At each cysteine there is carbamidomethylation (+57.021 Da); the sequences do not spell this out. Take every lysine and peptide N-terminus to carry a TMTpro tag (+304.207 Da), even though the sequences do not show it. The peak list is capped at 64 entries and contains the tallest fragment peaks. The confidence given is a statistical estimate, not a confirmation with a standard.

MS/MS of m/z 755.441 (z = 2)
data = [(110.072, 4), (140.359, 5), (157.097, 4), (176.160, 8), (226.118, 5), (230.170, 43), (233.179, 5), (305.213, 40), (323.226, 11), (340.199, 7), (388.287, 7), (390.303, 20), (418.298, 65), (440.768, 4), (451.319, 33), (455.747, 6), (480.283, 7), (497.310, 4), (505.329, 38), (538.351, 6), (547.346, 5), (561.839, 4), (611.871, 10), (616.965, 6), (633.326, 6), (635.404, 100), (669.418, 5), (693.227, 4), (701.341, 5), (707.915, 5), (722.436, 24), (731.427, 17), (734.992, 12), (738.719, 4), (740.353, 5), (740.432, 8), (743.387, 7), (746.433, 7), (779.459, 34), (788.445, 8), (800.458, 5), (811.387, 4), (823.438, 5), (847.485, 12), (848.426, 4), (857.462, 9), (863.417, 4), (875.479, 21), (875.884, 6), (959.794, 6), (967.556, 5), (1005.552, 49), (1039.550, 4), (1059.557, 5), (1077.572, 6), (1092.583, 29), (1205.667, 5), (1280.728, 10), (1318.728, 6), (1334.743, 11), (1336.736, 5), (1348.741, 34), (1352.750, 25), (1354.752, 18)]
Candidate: LSPEGSPSK (secure)
PTMs: only the fixed ones
Formula: C54[13C]14H114N12[15N]4O21
Intensity explained: 58%
Bonds covered: 7 of 8
Protein: Gamma-adducin (ADD3, Q9UEY8)
Species: Homo sapiens
Ions assigned: {"635.404": "y3", "418.298": "b1", "1005.552": "y7", "305.213": "cleaved tag", "505.329": "b2", "779.459": "y5", "451.319": "y1", "1092.583": "y8", "722.436": "y4", "875.479": "b6", "390.303": "a1", "731.427": "b4", "847.485": "a6", "857.462": "b6-18", "788.445": "b5", "746.433": "precursor-18^2", "538.351": "y2", "1059.557": "b8"}

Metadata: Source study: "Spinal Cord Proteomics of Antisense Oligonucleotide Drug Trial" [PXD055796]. The specimen is from Homo sapiens. Conditions of this sample: run type: fraction series; material: spinal cord tissue; extract: high-pH reversed-phase peptide fraction; fraction: 87. Peptides were produced with trypsin as the protease. Instrument: Orbitrap Astral; fragmentation: HCD.